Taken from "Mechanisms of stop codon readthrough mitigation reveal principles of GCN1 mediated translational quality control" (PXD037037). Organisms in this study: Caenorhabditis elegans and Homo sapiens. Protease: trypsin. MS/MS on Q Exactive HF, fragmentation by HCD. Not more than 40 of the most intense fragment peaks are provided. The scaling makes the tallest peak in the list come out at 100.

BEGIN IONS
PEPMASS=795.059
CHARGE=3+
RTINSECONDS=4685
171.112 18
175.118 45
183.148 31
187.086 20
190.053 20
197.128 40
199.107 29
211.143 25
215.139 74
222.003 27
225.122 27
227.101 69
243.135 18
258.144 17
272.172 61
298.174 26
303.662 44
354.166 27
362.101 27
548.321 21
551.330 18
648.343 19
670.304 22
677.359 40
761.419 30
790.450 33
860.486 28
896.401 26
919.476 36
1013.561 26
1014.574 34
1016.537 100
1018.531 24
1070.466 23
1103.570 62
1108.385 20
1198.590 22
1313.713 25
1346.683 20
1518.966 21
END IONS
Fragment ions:
mz,ion
175.118,y1+
272.172,y2+
548.321,y4+
677.359,y5+
790.450,y6+
919.476,y7+
1016.537,y8+
1103.570,y9+
1313.713,y11+
1070.466,b10+
648.343,y11-H2O++
298.174,int PLS
670.304,int PEGKEE
Top candidate: SSPEGKEEPEPLSPELEYIPR (0.90)
Mods: none | Chemical formula: C105H163N25O38 | Calculated mass: 2382.1591 Da | Share of listed intensity explained: 40% | Backbone bonds with an ion: 9 of 20 | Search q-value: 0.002 | Protein match: Probable thioesterase PNKD (PNKD, Q8N490) | Residues: 45-65 | Specificity: one end was not made by the enzyme | Residues whose order the peaks leave open: S1-E10, P11-L12, Y18-I19